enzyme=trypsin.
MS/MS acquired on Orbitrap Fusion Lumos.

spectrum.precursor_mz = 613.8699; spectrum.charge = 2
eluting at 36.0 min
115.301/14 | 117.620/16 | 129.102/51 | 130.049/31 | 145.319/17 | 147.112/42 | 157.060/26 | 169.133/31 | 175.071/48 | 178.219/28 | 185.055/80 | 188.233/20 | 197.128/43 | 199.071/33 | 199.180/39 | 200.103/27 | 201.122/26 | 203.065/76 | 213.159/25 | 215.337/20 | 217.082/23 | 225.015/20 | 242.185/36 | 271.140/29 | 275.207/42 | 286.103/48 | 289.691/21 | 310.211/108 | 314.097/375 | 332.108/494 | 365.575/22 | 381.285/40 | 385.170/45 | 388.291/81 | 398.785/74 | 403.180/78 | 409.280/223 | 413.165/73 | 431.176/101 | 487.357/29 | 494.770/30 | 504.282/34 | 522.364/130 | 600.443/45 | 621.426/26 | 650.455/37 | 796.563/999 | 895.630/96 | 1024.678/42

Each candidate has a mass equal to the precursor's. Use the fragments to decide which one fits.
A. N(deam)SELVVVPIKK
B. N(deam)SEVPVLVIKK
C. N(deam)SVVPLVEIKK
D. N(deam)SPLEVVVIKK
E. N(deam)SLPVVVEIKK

The answer is N(deam)SEVPVLVIKK, option B. How many b and y ions does each candidate match? 7 for A, 12 for B, 5 for C, 6 for D and 5 for E.

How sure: almost certain, 98%
Marked peaks: 796.563 -> y7 | 332.108 -> b3 | 314.097 -> b3-H2O | 409.280 -> int(VPVL) | 522.364 -> int(PVLVI) | 310.211 -> int(PVL) | 431.176 -> b4 | 895.630 -> y8 | 388.291 -> y3 | 185.055 -> b2-H2O | 403.180 -> a4 | 203.065 -> b2 | 398.785 -> y7^2+ | 413.165 -> b4-H2O | 129.102 -> y1-H2O | 175.071 -> a2 | 600.443 -> y5 | 197.128 -> int(VP) | 1024.678 -> y9 | 275.207 -> y2 | 147.112 -> y1 | 650.455 -> int(PVLVIK) | 242.185 -> int(IK) | 199.071 -> int(SE-H2O) | 169.133 -> int(VP-CO) | 487.357 -> y4 | 213.159 -> int(VL) | 217.082 -> int(SE)